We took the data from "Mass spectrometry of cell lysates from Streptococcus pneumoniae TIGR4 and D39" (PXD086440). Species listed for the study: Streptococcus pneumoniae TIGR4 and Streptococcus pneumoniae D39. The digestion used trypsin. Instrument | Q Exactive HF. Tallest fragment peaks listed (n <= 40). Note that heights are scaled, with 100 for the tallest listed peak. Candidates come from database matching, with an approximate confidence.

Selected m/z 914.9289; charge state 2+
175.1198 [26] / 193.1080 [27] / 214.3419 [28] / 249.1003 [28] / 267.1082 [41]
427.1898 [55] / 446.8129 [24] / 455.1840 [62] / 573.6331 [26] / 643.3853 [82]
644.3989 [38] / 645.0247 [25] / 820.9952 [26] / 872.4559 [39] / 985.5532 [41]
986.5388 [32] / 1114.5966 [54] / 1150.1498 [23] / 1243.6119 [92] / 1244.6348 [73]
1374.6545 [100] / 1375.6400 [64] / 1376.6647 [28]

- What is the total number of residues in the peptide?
  15 amino acid residues.

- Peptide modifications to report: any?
  No, none to report.

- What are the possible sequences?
  STEHMEELNDQQIVR
Posterior probability: 99%
Other possibilities: none

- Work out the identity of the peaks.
  y1 (175.12) | int. EH (267.11) | a4 (427.19) | b4 (455.18) | y5 (643.39) | y7 (872.46) | y8 (985.55) | y9 (1114.60) | y10 (1243.61) | y11 (1374.65)

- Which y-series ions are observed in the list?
  y1, y5, y7, y8, y9, y10 and y11.

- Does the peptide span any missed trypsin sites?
  No missed sites.